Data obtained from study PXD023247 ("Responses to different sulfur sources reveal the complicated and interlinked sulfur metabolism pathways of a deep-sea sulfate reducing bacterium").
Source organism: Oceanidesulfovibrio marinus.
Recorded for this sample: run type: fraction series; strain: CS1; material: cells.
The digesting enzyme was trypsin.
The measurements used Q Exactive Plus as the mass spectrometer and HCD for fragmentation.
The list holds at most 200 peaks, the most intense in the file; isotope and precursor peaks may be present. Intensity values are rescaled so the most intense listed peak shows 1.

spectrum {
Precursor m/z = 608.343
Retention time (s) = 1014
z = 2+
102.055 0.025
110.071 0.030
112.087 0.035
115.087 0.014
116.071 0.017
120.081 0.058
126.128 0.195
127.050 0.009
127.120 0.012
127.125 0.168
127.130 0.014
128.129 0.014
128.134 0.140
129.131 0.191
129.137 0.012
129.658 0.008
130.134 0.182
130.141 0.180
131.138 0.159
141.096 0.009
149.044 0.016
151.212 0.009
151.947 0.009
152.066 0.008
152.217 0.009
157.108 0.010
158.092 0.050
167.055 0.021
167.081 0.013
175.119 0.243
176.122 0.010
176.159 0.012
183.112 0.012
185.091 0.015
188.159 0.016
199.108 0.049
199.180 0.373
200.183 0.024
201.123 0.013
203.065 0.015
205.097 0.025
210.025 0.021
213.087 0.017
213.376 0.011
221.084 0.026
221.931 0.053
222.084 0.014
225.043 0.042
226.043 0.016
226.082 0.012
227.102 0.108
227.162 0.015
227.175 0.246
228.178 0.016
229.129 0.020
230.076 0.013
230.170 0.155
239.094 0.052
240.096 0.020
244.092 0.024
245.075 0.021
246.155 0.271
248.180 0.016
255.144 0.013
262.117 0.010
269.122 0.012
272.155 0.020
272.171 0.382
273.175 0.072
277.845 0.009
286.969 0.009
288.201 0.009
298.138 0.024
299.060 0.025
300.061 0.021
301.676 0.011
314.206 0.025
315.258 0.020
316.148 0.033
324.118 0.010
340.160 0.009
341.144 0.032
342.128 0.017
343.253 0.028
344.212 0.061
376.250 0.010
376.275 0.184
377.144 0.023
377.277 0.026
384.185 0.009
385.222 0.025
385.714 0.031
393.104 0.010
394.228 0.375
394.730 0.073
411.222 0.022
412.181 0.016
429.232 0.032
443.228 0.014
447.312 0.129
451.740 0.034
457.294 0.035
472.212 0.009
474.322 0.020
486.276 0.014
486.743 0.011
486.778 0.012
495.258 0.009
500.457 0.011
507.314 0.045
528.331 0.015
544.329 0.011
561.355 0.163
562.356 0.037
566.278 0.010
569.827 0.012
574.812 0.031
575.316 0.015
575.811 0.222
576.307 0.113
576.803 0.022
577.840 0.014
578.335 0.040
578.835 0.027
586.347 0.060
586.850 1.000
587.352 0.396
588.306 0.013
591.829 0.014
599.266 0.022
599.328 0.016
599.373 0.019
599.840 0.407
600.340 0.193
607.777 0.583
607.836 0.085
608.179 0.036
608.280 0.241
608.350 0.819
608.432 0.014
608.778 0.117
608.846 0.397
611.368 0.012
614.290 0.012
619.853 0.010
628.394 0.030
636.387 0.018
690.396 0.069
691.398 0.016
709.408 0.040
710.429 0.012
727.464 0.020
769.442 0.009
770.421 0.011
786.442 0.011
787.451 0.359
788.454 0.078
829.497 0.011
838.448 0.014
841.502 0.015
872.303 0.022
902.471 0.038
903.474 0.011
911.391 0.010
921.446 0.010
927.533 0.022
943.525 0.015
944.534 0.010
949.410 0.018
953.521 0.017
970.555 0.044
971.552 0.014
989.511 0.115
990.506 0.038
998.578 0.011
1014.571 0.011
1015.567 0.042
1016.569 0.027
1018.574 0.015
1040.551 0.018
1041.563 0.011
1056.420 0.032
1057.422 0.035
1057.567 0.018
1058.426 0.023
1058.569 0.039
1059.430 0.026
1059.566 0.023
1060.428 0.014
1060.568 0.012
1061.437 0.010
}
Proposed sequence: ILSDPENAK[TMT6plex], near certain
Modifications: a TMT 6/10/11-plex tag on K9
Formula: C50[13C]4H91N12[15N]O18
Protein's organism: Oceanidesulfovibrio marinus
Precursor neutral mass: 1214.671 Da
Fragment assignments: Imm-E = 102.055 | reporter = 126.128 | reporter = 127.120 | reporter = 127.125 | reporter = 127.130 | reporter = 128.129 | reporter = 128.134 | reporter = 129.131 | reporter = 129.137 | reporter = 130.134 | reporter = 130.141 | reporter = 131.138 | a2 = 199.180 | a2+i = 200.183 | b2 = 227.175 | b2+i = 228.178 | intact tag = 230.170 | internal LSD-H2O = 298.138 | b3 = 314.206 | internal LSD = 316.148 | internal DPE-H2O = 324.118 | internal PEN = 341.144 | internal DPE = 342.128 | y1 = 376.275 | y1+i = 377.277 | y5-H2O^2 = 385.222 | y5-NH3^2 = 385.714 | y5^2 = 394.228 | y5^2+i = 394.730 | b4-H2O = 411.222 | internal PENA = 412.181 | b4 = 429.232 | y6-NH3^2 = 443.228 | y2 = 447.312 | y6^2 = 451.740 | y7-NH3^2 = 486.743 | y7^2 = 495.258 | y3-NH3 = 544.329 | y3 = 561.355 | y3+i = 562.356 | y4 = 690.396 | y4+i = 691.398 | y5-H2O = 769.442 | y5-NH3 = 770.421 | y5 = 787.451 | y5+i = 788.454 | y6 = 902.471 | y6+i = 903.474 | y7 = 989.511 | y7+i = 990.506